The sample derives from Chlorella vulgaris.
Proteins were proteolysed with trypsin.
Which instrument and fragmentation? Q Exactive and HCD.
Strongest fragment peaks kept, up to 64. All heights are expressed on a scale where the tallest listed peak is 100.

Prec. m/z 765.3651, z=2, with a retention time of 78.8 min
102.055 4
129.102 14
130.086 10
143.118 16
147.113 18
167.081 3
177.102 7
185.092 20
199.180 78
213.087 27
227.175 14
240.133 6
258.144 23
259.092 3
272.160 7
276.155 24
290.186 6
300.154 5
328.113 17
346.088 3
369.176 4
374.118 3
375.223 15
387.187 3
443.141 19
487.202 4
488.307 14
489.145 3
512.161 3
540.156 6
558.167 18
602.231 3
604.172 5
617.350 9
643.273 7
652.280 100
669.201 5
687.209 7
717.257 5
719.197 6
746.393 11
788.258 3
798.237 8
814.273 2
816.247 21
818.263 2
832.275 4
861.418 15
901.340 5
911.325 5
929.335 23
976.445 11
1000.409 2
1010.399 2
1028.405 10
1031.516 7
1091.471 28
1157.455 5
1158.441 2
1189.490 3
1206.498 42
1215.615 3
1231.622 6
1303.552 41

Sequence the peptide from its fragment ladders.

With m/z 765.3651 and charge 2+, the precursor has a neutral mass of 1528.716 Da.

We read the y series from the C-terminus, starting from water plus a proton (19.018):
y1 147.113: +128.095 = K
y2 276.155: +129.042 = E
y3 375.223: +99.068 = V
y4 488.307: +113.084 = L/I
y5 617.350: +129.043 = E
y6 746.393: +129.043 = E
y7 861.418: +115.025 = D
y8 976.445: +115.027 = D
y9 1091.471: +115.026 = D
y10 1206.498: +115.027 = D
y11 1303.552: +97.054 = P
Between the last y ion and the whole peptide (MH+): 226.17 = a gap consistent with L/I + L/I

Combined: [226.17]PDDDDEELVEK. These steps give only the mass of each gap. Read L as L or I.

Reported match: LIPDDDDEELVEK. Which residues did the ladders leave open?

Gap 226.17 -> LI (226.168)
The whole peptide comes to 1528.714 Da, against 1528.716 measured.

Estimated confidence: high
Assignments: 102.06 (E immonium) | 129.10 (y1-H2O) | 130.09 (y1-NH3) | 147.11 (y1) | 185.09 (internal-PD-CO) | 199.18 (a2) | 213.09 (internal-PD) | 227.18 (b2) | 258.14 (y2-H2O) | 259.09 (internal-EE) | 276.16 (y2) | 328.11 (internal-PDD) | 346.09 (internal-DDD) | 374.12 (internal-DEE) | 375.22 (y3) | 443.14 (internal-PDDD) | 487.20 (internal-DEEL) | 488.31 (y4) | 489.15 (internal-DDEE) | 558.17 (internal-PDDDD) | 617.35 (y5) | 643.27 (y11-H2O++) | 652.28 (y11++) | 687.21 (internal-PDDDDE) | 746.39 (y6) | 861.42 (y7) | 976.45 (y8) | 1091.47 (y9) | 1206.50 (y10) | 1303.55 (y11)